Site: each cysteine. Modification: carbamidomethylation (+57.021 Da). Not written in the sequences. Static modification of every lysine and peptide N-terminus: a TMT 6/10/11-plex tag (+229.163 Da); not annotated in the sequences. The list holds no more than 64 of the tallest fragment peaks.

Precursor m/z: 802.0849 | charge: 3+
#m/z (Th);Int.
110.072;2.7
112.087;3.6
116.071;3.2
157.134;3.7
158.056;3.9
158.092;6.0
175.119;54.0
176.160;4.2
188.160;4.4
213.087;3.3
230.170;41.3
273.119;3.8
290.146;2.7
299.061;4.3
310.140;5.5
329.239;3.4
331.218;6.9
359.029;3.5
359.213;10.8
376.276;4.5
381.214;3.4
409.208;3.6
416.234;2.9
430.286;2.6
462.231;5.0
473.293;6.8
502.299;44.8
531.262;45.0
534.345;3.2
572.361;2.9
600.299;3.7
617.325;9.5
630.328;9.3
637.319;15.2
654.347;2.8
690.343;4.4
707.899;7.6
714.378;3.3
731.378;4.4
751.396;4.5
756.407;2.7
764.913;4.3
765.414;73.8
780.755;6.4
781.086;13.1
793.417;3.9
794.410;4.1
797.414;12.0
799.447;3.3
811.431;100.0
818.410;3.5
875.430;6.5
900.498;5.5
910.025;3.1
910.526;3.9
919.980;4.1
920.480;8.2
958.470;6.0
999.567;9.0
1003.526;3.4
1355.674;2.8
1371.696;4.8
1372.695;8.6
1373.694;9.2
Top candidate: EGDVTSGM(ox)VKDPPDVLDR - 0.99
Mods: oxidation on M8
Elemental formula: C96[13C]8H172N24[15N]2O36S
Theoretical neutral mass: 2403.2357 Da
Precursor mass error: -1.2 ppm
Share of listed intensity explained: 79%
Cleavages seen: 13 of 17
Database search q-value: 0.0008
Protein's organism: Mus musculus
Neutral mass: 2403.233 Da
Order not shown by the fragments: M8-D11, V15-L16
Annotated peaks: 112.087 [imm R-NH3] | 158.092 [y1-NH3] | 175.119 [y1] | 213.087 [internal DP] | 230.170 [whole tag] | 273.119 [y2-NH3] | 290.146 [y2] | 310.140 [internal DPP] | 331.218 [a1] | 359.213 [b1] | 409.208 [internal PPDV] | 416.234 [b2] | 473.293 [internal KD] | 502.299 [y4] | 531.262 [b3] | 572.361 [internal VKD] | 600.299 [y5-NH3] | 617.325 [y5] | 630.328 [b4] | 637.319 [internal PPDVLD] | 714.378 [y6] | 731.378 [b5] | 756.407 [y11-H2O^2] | 765.414 [y11^2] | 780.755 [precursor-CH4SO^3] | 781.086 [precursor-CH4SO^3+i] | 793.417 [y7-H2O] | 794.410 [y7-NH3] | 797.414 [b11^2] | 811.431 [y7] | 818.410 [b6] | 875.430 [b7] | 958.470 [b8-CH4SO]

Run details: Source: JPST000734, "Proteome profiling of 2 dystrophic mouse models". Species: Mus musculus. Muscle cryosections lysed in SDS, filter-aided digestion with trypsin, TMT10plex labelling, IPG-IEF pH 3.7-4.9 peptide fractionation; nanoLC C18 with DMSO/formic acid gradient, Q Exactive data-dependent top-5 HCD. Sample conditions: strain: C57BL/6 background; material: tibialis anterior muscle; health: mixed: healthy and Duchenne muscular dystrophy models; time: 80 weeks of age; multiplexed genotypes: wild type, mdx, mdx52 (3 mice each); fraction: IEF fraction 15. Protein digestion was performed with trypsin. Spectra from Q Exactive, fragmentation method HCD.